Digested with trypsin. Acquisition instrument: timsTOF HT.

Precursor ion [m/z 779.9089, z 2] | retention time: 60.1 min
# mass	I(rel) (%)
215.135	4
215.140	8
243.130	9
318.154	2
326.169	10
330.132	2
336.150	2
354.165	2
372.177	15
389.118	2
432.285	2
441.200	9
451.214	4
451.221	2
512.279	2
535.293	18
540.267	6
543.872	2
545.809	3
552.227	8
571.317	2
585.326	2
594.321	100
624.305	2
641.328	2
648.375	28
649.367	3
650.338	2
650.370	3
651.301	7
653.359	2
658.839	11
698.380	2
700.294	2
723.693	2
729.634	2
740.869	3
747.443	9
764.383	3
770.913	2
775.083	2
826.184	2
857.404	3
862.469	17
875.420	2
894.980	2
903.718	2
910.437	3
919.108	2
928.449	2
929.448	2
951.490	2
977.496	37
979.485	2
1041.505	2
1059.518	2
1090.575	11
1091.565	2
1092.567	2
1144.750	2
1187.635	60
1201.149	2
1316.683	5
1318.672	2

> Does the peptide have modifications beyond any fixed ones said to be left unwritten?
No modifications to list.

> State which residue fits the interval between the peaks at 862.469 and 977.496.
A difference of 115.027 is observed; it matches aspartate (D), residue mass 115.027.

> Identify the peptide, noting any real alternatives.
ELEPLDDVICTAIK [0.99]

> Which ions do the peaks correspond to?
432.285 is y4; 535.293 is y5; 648.375 is y6; 747.443 is y7; 862.469 is y8; 977.496 is y9; 1090.575 is y10; 1187.635 is y11; 594.321 is y11²⁺; 1316.683 is y12; 658.839 is y12²⁺; 243.130 is b2; 372.177 is b3; 650.338 is y12-NH3²⁺; 354.165 is b3-H2O; 451.221 is b4-H2O; 215.140 is a2; 326.169 is int(PLD); 330.132 is int(DDV); 441.200 is int(PLDD); 540.267 is int(PLDDV)

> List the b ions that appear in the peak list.
b2 and b3.

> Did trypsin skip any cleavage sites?
Missed cleavages: none.

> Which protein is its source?
Actin, cytoplasmic 2 (NEF87_003313, A0ABY6HUK8), residues 273 to 286.